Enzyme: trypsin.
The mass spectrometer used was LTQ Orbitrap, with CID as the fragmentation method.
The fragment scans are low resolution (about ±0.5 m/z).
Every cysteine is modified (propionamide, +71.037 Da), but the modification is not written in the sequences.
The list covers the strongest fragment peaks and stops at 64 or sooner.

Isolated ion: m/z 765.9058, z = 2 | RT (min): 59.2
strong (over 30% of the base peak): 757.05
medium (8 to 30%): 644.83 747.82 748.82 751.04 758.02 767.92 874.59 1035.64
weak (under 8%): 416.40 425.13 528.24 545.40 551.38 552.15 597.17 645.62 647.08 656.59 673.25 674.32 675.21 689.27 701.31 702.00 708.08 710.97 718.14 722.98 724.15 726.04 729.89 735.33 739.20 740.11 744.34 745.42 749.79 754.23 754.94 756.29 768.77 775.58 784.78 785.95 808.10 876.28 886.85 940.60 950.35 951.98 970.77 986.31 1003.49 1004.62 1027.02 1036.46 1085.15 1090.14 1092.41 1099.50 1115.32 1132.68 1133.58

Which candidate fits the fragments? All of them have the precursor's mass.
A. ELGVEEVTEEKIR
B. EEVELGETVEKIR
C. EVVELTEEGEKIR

A, which is ELGVEEVTEEKIR.

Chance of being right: 99%
Ion assignments: 416.40 y3, 545.40 y4, 644.83 y11^2, 674.32 y5, 675.21 y5 M+1, 757.05 precursor-H2O^2, 775.58 y6, 874.59 y7, 1132.68 y9, 1133.58 y9 M+1